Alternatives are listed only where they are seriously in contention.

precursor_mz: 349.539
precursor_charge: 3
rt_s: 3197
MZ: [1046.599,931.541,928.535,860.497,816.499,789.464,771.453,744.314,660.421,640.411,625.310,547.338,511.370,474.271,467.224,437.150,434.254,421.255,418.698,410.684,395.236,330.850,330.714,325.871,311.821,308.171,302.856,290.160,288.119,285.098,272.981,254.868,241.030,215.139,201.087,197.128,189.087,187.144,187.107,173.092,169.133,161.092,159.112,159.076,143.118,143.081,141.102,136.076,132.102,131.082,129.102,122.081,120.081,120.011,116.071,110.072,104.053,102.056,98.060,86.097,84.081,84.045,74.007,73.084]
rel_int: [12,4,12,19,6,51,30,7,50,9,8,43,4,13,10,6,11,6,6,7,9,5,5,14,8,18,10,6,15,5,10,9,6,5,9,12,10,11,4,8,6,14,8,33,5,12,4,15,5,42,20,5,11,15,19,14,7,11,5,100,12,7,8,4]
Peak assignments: y3 = 434.254 | y4 = 547.338 | y5 = 660.421 | y5++ = 330.714 | y6 = 789.464 | y6++ = 395.236 | y7 = 860.497 | y8++ = 474.271 | b2 = 187.107 | y6-H2O = 771.453 | a2 = 159.112 | parent = 1046.599 | internal-SA-CO = 131.082 | internal-SA = 159.076 | internal-AE-CO = 173.092 | internal-AE = 201.087 | internal-SAE = 288.119 | internal-IIRK = 511.370 | imm. E-H2O = 84.045 | imm. K-NH3 = 84.081 | imm. L/I = 86.097 | imm. E = 102.056 | imm. M = 104.053
First choice: VSAEIIRKM
Confidence: 99%
Modifications: none; Calculated monoisotopic mass: 1045.5954 Da; Share of listed intensity explained: 57%; Bonds covered: 6 of 8; Neutral mass: 1045.595 Da; Order not fixed by the main ion series: R7-M9

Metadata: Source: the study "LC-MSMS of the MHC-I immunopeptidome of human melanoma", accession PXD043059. Sample: Homo sapiens. No enzymatic digestion preceded the measurement of these peptides. For these measurements the instrument was orbitrap.